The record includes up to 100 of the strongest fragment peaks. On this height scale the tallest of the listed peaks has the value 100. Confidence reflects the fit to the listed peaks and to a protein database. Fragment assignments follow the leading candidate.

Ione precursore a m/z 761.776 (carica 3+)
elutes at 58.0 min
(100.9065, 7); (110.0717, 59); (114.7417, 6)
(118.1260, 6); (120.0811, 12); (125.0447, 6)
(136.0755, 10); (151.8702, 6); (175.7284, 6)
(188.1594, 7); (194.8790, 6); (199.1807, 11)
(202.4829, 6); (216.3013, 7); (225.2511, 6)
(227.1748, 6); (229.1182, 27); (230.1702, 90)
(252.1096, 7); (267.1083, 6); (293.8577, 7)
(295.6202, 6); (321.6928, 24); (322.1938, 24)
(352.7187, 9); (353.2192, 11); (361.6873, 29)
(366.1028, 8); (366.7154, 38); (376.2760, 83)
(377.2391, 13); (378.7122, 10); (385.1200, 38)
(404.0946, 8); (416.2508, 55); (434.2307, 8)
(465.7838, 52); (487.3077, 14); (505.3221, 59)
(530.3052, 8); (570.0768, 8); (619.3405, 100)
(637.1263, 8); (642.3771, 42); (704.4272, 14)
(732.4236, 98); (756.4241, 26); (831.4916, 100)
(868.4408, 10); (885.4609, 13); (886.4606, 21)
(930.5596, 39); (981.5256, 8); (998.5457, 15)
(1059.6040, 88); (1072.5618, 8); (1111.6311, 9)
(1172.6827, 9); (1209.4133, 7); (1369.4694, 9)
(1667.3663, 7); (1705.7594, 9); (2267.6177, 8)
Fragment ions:
376.2760 → y_1 +K(tmt)
505.3221 → y_2 +E
642.3771 → y_3 +H
321.6928 → y_3++
756.4241 → y_4 +N
378.7122 → y_4++
885.4609 → y_5 +E
998.5457 → y_6 +I
1111.6311 → y_7 +L
377.2391 → b_1 +(tmt)-F
619.3405 → b_3 +QN
732.4236 → b_4 +I
831.4916 → b_5 +V
930.5596 → b_6 +V
1059.6040 → b_7 +E
1172.6827 → b_8 +I
487.3077 → y_2-H2O
868.4408 → y_5-NH3
434.2307 → y_5-H2O++
981.5256 → y_6-NH3
704.4272 → a_4
199.1807 → int. IL-CO
227.1748 → int. IL
229.1182 → int. VE
252.1096 → int. NH
267.1083 → int. HE
110.0717 → immonium H
120.0811 → immonium F
230.1702 → whole tag
Rank 1: (tmt)-FQNIVVEILIENHEK(tmt), 0.99
Modified residues: a TMT 6/10/11-plex tag on the N-terminus and a TMT 6/10/11-plex tag on K15; Chemical formula: C99[13C]8H173N23[15N]2O29; Theoretical neutral mass: 2282.3040 Da; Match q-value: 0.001

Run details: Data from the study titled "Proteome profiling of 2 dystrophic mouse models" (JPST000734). The sample originates from Mus musculus. Sample details: strain: C57BL/6 background; material: tibialis anterior muscle; health: mixed: healthy and Duchenne muscular dystrophy models; multiplexed genotypes: wild type, mdx, mdx52 (3 mice each); fraction: IEF fraction 69. The digest was prepared with trypsin. The peptide ions were fragmented by HCD; the mass spectrometer was Q Exactive.